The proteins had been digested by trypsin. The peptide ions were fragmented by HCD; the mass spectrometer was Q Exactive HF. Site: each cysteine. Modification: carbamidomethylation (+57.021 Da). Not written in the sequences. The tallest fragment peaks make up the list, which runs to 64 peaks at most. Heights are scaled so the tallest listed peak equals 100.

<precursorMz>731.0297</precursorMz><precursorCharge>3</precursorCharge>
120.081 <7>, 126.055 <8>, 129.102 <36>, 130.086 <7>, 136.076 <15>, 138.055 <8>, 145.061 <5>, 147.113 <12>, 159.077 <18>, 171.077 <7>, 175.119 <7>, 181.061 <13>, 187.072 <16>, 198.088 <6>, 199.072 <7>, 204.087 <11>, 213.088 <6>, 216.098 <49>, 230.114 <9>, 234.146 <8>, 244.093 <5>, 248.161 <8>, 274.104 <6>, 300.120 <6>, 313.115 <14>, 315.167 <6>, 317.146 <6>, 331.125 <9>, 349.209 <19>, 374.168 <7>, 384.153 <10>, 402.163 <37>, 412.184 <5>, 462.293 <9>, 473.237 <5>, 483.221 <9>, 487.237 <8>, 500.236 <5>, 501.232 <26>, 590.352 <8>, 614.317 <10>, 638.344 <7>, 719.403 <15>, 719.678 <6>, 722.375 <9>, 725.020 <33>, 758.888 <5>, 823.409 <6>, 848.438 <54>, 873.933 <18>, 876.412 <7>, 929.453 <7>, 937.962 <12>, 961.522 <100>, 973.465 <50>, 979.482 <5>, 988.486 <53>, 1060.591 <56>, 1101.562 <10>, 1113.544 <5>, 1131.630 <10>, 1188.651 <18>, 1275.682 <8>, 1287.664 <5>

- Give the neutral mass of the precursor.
  Mass (neutral) 2190.067 Da, computed as (m/z − 1.00728) × 3.

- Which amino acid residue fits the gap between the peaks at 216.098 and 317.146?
  For a gap of 101.048, the match is threonine (T), with residue mass 101.048.

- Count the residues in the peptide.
  Number of residues: 19.

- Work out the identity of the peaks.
  147.11: y1 +K; 234.15: y2 +S; 876.41: y7; 973.47: y8 +P; 487.24: y8^2+; 1101.56: y9 +K; 1287.66: y11 +SV; 758.89: y13^2+ +QT; 823.41: y14^2+ +E; 873.93: y15^2+ +T; 937.96: y16^2+ +Q; 988.49: y17^2+ +T; 216.10: b2 +SQ; 317.15: b3 +T; 129.10: y1-18; 130.09: y1-17; 929.45: y16-17^2+; 979.48: y17-18^2+; 198.09: b2-18; 199.07: b2-17; 300.12: b3-17; 725.02: precursor-18^3+

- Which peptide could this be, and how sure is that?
  - SQTQTEQTSVKPPWETESK 0.99
Looks chimeric with: DASGAVIEEQITTK/2 at m/z 731.38, with 187.07: b2; 248.16: y2; 274.10: b3; 331.13: b4; 349.21: y3; 402.16: b5; 462.29: y4; 501.23: b6; 590.35: y5; 614.32: b7; 848.44: y7; 961.52: y8; 1060.59: y9; 1113.54: b11; 1131.63: y10; 1188.65: y11; 1275.68: y12